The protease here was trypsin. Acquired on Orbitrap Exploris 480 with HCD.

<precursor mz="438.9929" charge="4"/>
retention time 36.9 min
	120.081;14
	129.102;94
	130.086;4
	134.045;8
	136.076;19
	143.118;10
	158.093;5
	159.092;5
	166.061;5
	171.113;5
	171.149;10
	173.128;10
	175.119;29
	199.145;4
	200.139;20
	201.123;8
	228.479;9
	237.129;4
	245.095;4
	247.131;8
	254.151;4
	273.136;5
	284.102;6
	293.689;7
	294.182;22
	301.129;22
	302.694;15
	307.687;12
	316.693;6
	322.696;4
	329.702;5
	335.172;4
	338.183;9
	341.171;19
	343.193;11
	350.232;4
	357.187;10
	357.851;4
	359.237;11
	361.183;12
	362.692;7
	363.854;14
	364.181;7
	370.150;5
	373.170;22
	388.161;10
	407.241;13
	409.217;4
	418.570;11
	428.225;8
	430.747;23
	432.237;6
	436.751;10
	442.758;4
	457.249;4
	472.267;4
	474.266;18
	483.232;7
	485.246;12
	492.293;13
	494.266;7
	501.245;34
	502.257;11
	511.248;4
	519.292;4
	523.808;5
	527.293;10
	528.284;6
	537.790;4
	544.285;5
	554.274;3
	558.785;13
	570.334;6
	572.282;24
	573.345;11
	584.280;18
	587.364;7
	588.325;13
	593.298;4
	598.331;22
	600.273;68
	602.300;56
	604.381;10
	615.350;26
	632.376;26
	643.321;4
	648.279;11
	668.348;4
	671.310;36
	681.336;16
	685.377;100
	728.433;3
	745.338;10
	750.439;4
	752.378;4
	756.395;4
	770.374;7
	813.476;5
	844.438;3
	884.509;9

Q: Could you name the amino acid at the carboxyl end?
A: Arginine (R)

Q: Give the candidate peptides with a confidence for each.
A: RAEAGDAVVAKPGVWAR
Posterior probability: 0.99

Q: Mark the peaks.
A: 685.377 y6, 600.273 b6, 671.310 b7, 175.119 y1, 407.241 y7^2, 588.325 y5, 492.293 y9^2, 485.246 b5, 343.193 y6^2, 357.187 b3, 884.509 y8, 428.225 b4, 770.374 b8, 432.237 y3, 813.476 y7, 159.092 W immonium, 158.093 y1-NH3, 442.758 y8^2, 668.348 y6-NH3, 254.151 PGV internal, 457.249 a5
Probable second peptide in the scan: YHSLAPM[Oxidation]YYR [z=3] - 301.129 b2, 338.183 y2, 388.161 b3, 501.245 b4, 572.282 b5, 648.279 y4, 745.338 y5